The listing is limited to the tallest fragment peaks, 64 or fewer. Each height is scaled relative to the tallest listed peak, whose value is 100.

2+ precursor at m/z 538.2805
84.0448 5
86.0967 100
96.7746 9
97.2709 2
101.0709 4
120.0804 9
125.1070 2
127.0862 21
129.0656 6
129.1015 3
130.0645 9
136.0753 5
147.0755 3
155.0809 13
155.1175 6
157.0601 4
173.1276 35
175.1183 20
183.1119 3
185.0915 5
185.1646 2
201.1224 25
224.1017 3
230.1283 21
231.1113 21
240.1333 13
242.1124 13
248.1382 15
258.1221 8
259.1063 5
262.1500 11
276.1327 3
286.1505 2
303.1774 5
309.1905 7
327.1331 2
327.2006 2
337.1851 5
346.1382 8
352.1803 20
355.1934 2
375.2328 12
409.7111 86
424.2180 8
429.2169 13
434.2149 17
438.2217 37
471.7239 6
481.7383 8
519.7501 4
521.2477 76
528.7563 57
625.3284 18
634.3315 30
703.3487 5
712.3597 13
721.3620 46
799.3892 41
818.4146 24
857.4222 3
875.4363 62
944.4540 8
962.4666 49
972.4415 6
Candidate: LSGPSLSMQR
ID confidence: 99%
Not ruled out: nothing close
Monoisotopic mass: 1074.5492 Da | Error: -2.5 ppm | Share of listed intensity explained: 71% | Neutral mass: 1074.546 Da | Residues the ladder does not order: none
Matched peaks:
  84.0448 immonium Q-NH3
  86.0967 immonium L/I
  101.0709 immonium Q
  127.0862 int GP-CO
  155.0809 int GP
  173.1276 a2
  175.1183 y1
  183.1119 b2-H2O
  185.0915 int PS
  201.1224 b2
  224.1017 int SGP-H2O
  240.1333 b3-H2O
  242.1124 int SGP
  286.1505 y2-NH3
  303.1774 y2
  327.2006 a4
  337.1851 b4-H2O
  352.1803 y6-H2O²⁺
  355.1934 b4
  409.7111 y7²⁺
  424.2180 b5-H2O
  429.2169 y8-H2O²⁺
  434.2149 y3
  438.2217 y8²⁺
  481.7383 y9²⁺
  521.2477 y4
  634.3315 y5
  703.3487 y6-H2O
  721.3620 y6
  818.4146 y7
  857.4222 y8-H2O
  875.4363 y8
  944.4540 y9-H2O
  962.4666 y9

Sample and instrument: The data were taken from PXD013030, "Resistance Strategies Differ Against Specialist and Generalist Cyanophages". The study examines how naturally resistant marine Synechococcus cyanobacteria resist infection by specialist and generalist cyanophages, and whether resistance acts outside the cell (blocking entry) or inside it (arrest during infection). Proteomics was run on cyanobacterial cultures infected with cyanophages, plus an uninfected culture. Sample conditions: organism: Synechococcus; treatment: cyanophage infection. Proteolytic enzyme: trypsin. MS/MS on Q Exactive, fragmentation by HCD.